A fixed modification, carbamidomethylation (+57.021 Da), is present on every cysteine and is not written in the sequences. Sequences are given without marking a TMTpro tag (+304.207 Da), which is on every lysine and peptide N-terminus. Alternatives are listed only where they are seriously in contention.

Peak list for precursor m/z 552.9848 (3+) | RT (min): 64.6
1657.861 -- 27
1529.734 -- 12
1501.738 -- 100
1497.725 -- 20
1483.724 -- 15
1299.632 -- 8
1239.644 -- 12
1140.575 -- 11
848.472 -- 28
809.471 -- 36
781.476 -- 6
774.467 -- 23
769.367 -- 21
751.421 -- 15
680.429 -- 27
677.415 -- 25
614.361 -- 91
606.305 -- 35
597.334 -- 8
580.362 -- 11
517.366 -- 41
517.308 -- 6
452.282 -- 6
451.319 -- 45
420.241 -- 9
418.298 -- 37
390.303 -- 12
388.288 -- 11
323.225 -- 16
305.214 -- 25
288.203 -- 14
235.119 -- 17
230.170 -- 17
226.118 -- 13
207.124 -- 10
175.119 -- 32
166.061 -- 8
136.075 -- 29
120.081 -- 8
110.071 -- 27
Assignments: 175.119 = y1 | 517.308 = y4 | 614.361 = y5 | 751.421 = y6 | 848.472 = y7 | 1140.575 = y9 | 1239.644 = y10 | 418.298 = b1 | 517.366 = b2 | 680.429 = b3 | 809.471 = b4 | 597.334 = y5-NH3 | 390.303 = a1 | 781.476 = a4 | 207.124 = internal PH-CO | 226.118 = internal PQ | 235.119 = internal PH | 110.071 = Imm-H | 136.075 = Imm-Y | 305.214 = cleaved tag
Peptide call: IVYEPHPQLTR
Certainty: very strong
Formula: C70[13C]7H122N18[15N]2O20; Precursor mass error: +0.4 ppm; Bonds covered: 8 of 10; Measured neutral mass: 1655.933 Da

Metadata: Source species: Mus musculus. Cell lysis in SDS/TEAB, S-trap trypsin digestion, TMTpro labelling, basic pH fractionation into 12 concatenated fractions; part analysed as total proteome, rest Fe-NTA phosphopeptide enriched; nanoLC C18 120 min gradient, Orbitrap Eclipse DDA. The sample: material: chondrocytes; extract: total protein (unenriched); fraction: 05. Proteolysis was carried out with trypsin.